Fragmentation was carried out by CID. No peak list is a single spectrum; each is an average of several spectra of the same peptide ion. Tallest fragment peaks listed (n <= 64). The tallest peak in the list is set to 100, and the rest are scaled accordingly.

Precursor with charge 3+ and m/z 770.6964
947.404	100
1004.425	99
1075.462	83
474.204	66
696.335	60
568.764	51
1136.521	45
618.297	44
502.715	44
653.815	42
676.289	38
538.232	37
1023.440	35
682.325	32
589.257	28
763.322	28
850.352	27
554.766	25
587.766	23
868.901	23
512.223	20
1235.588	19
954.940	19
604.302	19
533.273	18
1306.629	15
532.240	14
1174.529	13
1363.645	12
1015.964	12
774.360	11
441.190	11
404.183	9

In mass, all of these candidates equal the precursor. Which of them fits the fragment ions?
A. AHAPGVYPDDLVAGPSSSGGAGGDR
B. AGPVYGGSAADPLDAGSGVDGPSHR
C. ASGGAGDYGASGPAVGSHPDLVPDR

A, peptide AHAPGVYPDDLVAGPSSSGGAGGDR.

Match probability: 99%
Fragment assignments: y11 947.404 | y12 1004.425 | y13 1075.462 | y11++ 474.204 | b7 696.335 | b11++ 568.764 | b11 1136.521 | b12++ 618.297 | y12++ 502.715 | b13++ 653.815 | y8 676.289 | y13++ 538.232 | b10 1023.440 | b14++ 682.325 | y7 589.257 | y9 763.322 | y10 850.352 | y14++ 587.766 | b10++ 512.223 | b12 1235.588 | b6 533.273 | b13 1306.629 | y6 532.240 | y14 1174.529 | b14 1363.645 | y22++ 1015.964 | b16++ 774.360 | internal-PDDL 441.190 | y4 404.183